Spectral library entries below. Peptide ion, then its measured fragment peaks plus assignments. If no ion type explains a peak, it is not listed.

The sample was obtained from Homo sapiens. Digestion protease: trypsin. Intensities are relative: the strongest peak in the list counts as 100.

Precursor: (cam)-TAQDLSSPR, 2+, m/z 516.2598
> 202.122[8] a2
> 255.146[11] y2-17
> 358.174[11] b3
> 392.697[9] y7-18^2+
> 437.226[16] y8^2+
> 446.241[10] y4
> 541.305[8] y5-18
> 559.320[63] y5
> 568.266[16] b5-18
> 586.290[8] b5
> 674.347[95] y6
> 785.383[42] y7-17
> 802.402[100] y7
> 873.441[52] y8
Confidence in the match: 85%

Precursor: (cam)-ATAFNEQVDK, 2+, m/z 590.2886
> 202.120[8] a2
> 283.142[6] b3-18
> 391.160[6] int FNE
> 489.263[5] y4
> 618.307[21] y5
> 715.322[5] y6-17
> 732.346[30] y6
> 879.406[7] y7
> 950.461[100] y8
> 1051.500[7] y9
Confidence in the match: 85%

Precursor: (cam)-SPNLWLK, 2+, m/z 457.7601
> 224.106[10] b2-18
> 339.127[11] b3-17
> 356.158[14] b3
> 377.219[26] y6-17^2+
> 385.731[38] y6^2+
> 414.215[13] int NLW
> 446.279[49] y3
> 469.245[13] b4
> 511.268[28] int PNLW
> 527.299[15] int NLWL
> 559.359[20] y4
> 673.402[100] y5
> 770.457[82] y6
Confidence in the match: 90%